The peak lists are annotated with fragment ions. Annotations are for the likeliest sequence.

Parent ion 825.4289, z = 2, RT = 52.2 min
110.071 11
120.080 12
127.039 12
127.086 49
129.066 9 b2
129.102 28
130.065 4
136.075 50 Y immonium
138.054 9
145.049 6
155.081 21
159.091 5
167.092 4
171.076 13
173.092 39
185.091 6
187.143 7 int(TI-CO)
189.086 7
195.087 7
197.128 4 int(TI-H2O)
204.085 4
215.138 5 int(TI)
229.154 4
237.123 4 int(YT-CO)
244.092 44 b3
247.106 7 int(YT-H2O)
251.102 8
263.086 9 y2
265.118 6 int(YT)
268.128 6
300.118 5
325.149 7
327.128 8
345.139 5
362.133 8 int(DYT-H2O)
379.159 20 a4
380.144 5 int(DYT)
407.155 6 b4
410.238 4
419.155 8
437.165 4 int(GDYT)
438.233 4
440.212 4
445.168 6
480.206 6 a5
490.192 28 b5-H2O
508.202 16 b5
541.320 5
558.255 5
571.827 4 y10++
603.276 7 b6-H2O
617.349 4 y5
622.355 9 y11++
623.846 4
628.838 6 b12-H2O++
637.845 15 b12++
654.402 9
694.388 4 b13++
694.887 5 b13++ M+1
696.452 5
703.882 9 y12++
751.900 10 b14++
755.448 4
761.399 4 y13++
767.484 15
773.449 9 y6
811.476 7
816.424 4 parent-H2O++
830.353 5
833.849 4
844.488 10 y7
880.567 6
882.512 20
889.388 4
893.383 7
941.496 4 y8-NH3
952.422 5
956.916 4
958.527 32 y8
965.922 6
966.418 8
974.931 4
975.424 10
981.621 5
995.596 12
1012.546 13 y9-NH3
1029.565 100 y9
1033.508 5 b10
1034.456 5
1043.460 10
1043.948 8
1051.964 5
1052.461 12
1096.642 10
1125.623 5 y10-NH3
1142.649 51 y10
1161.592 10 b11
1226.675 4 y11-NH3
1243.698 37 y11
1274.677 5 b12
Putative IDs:
* AGDYTIANARKLIDE (confident, 99%)
Elemental formula: C71H116N20O25
Calculated mass: 1648.8420 Da
Matched intensity: 54%
Bond coverage: 13 of 14
Organism: Homo sapiens
Measured neutral mass: 1648.843 Da
Residues whose order the peaks leave open: A1-G2

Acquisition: The analysed material came from Homo sapiens. Measurement was carried out with no protease digestion. MS/MS on LTQ Orbitrap, fragmentation by HCD.